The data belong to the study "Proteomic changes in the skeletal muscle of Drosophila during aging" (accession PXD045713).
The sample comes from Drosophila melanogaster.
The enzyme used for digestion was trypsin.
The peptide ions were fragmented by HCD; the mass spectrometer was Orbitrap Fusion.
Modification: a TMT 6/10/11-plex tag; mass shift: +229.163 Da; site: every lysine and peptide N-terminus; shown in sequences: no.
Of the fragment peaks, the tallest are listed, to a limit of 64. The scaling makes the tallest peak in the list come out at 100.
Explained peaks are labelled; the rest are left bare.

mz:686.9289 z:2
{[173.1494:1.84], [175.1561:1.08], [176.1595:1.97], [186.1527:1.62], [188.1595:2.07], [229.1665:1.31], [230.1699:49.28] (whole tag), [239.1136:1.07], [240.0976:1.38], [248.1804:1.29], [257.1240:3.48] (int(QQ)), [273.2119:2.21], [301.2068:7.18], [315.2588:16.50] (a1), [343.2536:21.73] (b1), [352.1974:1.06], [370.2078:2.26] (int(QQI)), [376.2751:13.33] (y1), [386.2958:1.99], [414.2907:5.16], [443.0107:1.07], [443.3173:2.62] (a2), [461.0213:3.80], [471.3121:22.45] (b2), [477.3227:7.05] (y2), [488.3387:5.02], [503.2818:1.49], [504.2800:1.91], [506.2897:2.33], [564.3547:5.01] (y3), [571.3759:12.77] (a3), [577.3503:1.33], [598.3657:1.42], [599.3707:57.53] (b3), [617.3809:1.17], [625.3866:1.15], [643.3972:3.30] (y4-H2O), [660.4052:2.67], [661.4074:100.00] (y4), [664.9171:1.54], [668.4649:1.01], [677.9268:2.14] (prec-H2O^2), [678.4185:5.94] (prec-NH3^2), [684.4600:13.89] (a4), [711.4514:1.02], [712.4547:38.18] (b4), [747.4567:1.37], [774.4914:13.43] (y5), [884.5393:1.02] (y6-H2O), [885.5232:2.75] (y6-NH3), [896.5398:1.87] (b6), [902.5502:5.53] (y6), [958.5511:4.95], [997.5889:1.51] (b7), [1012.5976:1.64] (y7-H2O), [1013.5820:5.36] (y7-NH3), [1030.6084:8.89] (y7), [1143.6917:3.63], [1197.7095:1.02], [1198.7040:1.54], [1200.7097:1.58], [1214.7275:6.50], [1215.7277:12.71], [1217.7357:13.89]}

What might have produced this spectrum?
IQQIPSTK [near certain]

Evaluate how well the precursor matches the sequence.
By calculation the m/z is 686.9318, which means an error of -4.3 ppm.

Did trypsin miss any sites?
There are none.

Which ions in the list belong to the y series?
y1, y2, y3, y4, y5, y6 and y7.

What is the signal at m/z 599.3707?
mz=599.3707; ion=b3; description=the first 3 residues (IQQ), charge 1+